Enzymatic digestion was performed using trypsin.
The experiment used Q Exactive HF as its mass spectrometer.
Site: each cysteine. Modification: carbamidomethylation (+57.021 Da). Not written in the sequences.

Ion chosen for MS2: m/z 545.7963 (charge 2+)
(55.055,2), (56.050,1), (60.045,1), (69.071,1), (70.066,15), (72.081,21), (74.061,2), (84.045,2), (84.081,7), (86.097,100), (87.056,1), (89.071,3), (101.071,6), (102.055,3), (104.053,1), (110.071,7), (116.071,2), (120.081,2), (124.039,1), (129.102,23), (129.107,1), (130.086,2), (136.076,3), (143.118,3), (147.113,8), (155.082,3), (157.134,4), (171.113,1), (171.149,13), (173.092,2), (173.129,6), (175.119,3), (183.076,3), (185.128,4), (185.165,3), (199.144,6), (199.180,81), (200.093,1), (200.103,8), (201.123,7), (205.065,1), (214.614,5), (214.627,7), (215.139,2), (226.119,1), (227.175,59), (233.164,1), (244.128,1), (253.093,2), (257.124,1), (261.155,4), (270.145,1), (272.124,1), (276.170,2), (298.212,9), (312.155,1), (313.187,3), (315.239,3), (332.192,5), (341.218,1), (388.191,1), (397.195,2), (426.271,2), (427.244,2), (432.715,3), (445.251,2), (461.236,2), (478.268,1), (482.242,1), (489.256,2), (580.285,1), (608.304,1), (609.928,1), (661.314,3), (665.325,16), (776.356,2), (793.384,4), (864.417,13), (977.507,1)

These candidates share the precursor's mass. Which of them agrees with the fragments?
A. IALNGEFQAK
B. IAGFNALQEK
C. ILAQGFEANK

C, namely ILAQGFEANK.

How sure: 0.99
Peak assignments: imm E-H2O at 84.045, imm K-NH3 at 84.081, imm L/I at 86.097, imm N at 87.056, imm Q at 101.071, imm E at 102.055, imm F at 120.081, y(1)-H2O at 129.102, y(1)-NH3 at 130.086, y(1) at 147.113, internal LA-CO at 157.134, internal LA at 185.128, a(2) at 199.180, internal AQ at 200.103, b(2) at 227.175, y(2)-NH3 at 244.128, internal AQG at 257.124, y(2) at 261.155, b(3) at 298.212, internal LAQ at 313.187, y(3) at 332.192, y(7)-H2O^2+ at 388.191, y(7)^2+ at 397.195, b(4) at 426.271, y(8)^2+ at 432.715, y(4) at 461.236, y(9)^2+ at 489.256, y(5) at 608.304, y(6) at 665.325, y(7)-NH3 at 776.356, y(7) at 793.384, y(8) at 864.417, y(9) at 977.507